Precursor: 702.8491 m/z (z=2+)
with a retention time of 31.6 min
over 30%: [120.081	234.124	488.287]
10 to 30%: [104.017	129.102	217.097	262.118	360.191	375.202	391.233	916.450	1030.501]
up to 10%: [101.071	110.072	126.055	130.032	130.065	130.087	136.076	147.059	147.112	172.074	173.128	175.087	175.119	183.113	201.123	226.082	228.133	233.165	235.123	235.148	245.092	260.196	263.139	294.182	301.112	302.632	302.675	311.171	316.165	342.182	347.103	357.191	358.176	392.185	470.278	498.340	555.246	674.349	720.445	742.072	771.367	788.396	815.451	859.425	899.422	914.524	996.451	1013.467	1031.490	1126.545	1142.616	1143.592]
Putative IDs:
#1 NFLNGANGEPPFK (confidence 99%)
Modified residues: none
Chemical formula: C64H93N17O19
Theoretical neutral mass: 1403.6834 Da
Precursor error: +0.2 ppm
Bonds covered: 10 of 12
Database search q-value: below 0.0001
From protein: phosphoglucomutase (alpha-D-glucose-1,6-bisphosphate-dependent) (EmuJ_000943900, A0A068YB15)
Location: 215-227
Protein's organism: Echinococcus multilocularis
Measured neutral mass: 1403.684 Da
Peak annotations:
ion	m/z
y1	147.11
y2	294.18
y3	391.23
y4	488.29
y6	674.35
y7	788.40
y8	859.43
y9	916.45
y10	1030.50
b2	262.12
b3	375.20
y1-18	129.10
y1-17	130.09
y4-18	470.28
y7-17	771.37
y9-17	899.42
y10-17	1013.47
y11-17	1126.55
b2-17	245.09
b3-18	357.19
b3-17	358.18
b10-18	996.45
a2	234.12
internal LN	228.13
internal NGE	301.11
internal PPF	342.18
imm F	120.08

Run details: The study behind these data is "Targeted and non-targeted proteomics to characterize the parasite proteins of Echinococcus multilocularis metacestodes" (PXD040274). Material from Echinococcus multilocularis was analysed. Sample conditions: material: metacestode vesicle tissue; method: nanoLC C18, Q Exactive, data-dependent label-free. Digestion enzyme: trypsin. The method of fragmentation was HCD.